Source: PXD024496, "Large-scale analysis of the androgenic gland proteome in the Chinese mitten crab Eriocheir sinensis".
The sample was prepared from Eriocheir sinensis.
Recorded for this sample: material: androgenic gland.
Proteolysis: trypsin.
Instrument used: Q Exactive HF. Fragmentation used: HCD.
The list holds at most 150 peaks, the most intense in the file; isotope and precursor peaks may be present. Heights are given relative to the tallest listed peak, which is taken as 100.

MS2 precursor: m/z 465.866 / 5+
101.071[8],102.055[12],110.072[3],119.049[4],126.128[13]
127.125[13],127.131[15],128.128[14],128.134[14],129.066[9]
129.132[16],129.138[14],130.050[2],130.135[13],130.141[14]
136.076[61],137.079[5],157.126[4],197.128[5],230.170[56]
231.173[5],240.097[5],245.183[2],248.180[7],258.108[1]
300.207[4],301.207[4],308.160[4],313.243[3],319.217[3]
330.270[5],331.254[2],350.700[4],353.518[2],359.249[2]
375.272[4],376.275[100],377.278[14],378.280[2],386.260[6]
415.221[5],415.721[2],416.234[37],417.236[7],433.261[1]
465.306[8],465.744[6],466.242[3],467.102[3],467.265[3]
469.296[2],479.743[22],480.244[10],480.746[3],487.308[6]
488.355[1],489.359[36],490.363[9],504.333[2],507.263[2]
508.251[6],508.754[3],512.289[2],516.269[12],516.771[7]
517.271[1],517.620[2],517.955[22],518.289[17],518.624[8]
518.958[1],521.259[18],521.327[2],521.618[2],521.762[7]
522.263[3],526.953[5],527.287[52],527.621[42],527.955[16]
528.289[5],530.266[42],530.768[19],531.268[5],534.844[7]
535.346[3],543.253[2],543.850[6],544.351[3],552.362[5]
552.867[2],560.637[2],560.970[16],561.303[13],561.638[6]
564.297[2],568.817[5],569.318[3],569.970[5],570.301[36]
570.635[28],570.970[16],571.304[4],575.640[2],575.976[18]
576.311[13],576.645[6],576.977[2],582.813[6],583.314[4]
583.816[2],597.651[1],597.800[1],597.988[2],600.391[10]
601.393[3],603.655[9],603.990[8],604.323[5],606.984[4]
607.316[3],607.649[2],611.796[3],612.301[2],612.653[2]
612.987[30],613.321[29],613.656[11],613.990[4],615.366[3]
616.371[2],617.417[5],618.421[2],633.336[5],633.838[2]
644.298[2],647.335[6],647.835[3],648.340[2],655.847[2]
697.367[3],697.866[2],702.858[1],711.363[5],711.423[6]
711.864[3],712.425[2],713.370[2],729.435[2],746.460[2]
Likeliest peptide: [TMT6plex]-AN[Deamidated]QREETYK[TMT6plex]EQIK[TMT6plex] (0.98)
PTMs: a TMT 6/10/11-plex tag on the N-terminus, deamidation on N2, a TMT 6/10/11-plex tag on K9 and a TMT 6/10/11-plex tag on K13
Chemical formula: C93[13C]12H172N23[15N]3O32
Calculated mass: 2324.2945 Da
Source protein: Tropomyosin (A4URH3)
Residues: 214-226
Measured neutral mass: 2324.294 Da
Assignments:
- Q immonium, 101.071
- E immonium, 102.055
- reporter, 126.128
- reporter, 127.125
- reporter, 127.131
- reporter, 128.128
- reporter, 128.134
- reporter, 129.132
- reporter, 129.138
- reporter, 130.135
- reporter, 130.141
- Y immonium, 136.076
- Y immonium M+1, 137.079
- tag ion, 230.170
- tag ion M+1, 231.173
- EQ-18 internal, 240.097
- y2^2+, 245.183
- EQ internal, 258.108
- b4^2+, 350.700
- y1-17, 359.249
- y1, 376.275
- y1 M+1, 377.278
- y1 M+2, 378.280
- b5^2+, 415.221
- b5^2+ M+1, 415.721
- b2, 416.234
- b2 M+1, 417.236
- K[TMT6plex]E-18 internal, 469.296
- b6^2+, 479.743
- b6^2+ M+1, 480.244
- b6^2+ M+2, 480.746
- K[TMT6plex]E internal, 487.308
- y2, 489.359
- y2 M+1, 490.363
- b7-18^2+, 521.259
- YK[TMT6plex] internal, 521.327
- b7-18^2+ M+1, 521.762
- b7-18^2+ M+2, 522.263
- b9^3+, 527.287
- b9^3+ M+1, 527.621
- b9^3+ M+2, 527.955
- b9^3+ M+3, 528.289
- b7^2+, 530.266
- b7^2+ M+1, 530.768
- b7^2+ M+2, 531.268
- QREE internal, 543.253
- y5-17^2+, 543.850
- y5-17^2+ M+1, 544.351
- y5^2+, 552.362
- y5^2+ M+1, 552.867
- b10^3+, 570.301
- b10^3+ M+1, 570.635
- b10^3+ M+2, 570.970
- b10^3+ M+3, 571.304
- y3-17, 600.391
- y3-17 M+1, 601.393
- b8^2+, 611.796
- b8^2+ M+1, 612.301
- b11^3+, 612.987
- b11^3+ M+1, 613.321
- b11^3+ M+2, 613.656
- b11^3+ M+3, 613.990
- K[TMT6plex]EQ internal, 615.366
- K[TMT6plex]EQ internal M+1, 616.371
- y3, 617.417
- y3 M+1, 618.421
- y4-17, 729.435
- y4, 746.460